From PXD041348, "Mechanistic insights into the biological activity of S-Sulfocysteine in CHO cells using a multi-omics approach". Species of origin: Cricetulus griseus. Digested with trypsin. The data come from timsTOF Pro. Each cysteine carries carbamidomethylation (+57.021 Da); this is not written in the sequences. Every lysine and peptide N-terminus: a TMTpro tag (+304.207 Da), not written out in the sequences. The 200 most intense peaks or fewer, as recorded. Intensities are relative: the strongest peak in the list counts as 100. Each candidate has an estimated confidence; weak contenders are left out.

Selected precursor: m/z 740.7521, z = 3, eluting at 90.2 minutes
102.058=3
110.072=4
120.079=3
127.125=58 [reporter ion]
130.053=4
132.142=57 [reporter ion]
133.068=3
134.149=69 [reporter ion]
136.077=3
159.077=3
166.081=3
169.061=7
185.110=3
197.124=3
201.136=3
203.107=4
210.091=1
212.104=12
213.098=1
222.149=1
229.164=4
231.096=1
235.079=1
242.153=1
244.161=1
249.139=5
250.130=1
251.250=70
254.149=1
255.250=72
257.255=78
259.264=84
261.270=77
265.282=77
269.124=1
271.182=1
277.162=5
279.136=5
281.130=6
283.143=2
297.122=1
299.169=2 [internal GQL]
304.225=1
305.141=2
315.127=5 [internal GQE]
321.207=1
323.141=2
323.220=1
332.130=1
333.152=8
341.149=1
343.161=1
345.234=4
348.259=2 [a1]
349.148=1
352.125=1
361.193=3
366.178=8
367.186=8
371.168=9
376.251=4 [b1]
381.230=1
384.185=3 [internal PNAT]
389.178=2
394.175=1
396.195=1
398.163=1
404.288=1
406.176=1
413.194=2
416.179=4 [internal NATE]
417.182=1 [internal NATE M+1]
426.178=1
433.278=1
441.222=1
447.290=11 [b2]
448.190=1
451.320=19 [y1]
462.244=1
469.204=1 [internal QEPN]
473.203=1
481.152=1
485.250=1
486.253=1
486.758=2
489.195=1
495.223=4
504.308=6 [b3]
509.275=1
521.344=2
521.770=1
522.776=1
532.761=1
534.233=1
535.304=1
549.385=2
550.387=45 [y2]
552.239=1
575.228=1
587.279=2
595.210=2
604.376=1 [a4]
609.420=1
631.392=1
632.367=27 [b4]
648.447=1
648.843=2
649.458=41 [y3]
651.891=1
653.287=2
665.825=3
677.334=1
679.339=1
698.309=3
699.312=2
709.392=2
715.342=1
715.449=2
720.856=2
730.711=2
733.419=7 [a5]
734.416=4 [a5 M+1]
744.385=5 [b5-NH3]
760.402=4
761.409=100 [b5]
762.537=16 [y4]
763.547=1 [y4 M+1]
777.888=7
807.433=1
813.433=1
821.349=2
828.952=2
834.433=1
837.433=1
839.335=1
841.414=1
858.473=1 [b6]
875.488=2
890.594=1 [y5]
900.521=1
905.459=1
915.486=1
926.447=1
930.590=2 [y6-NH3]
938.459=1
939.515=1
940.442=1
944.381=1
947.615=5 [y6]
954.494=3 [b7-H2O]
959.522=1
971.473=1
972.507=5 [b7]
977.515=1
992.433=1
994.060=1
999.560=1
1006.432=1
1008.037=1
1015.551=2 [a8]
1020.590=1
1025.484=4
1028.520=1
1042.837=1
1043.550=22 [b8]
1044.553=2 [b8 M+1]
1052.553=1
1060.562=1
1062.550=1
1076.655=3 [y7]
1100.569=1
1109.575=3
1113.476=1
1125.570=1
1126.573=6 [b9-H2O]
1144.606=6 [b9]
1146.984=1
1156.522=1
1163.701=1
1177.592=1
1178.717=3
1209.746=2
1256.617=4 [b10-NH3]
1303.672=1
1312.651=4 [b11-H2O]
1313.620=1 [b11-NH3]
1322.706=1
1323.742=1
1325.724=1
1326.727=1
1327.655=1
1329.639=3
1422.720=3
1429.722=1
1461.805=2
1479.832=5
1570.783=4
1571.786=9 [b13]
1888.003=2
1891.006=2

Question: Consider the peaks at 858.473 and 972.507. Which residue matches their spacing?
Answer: The residue mass of asparagine (N) is 114.043, which matches the gap of 114.034.

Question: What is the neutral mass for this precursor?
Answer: The value is 2219.234 Da, the product of (m/z − 1.00728) and 3.

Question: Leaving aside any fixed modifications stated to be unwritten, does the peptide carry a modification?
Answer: None to report.

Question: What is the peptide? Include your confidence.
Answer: AAGQEPNATEGQLVVK [99%]

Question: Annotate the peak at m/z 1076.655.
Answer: That's y7 at m/z 1076.655, in other words the last 7 residues (EGQLVVK), charge 1+.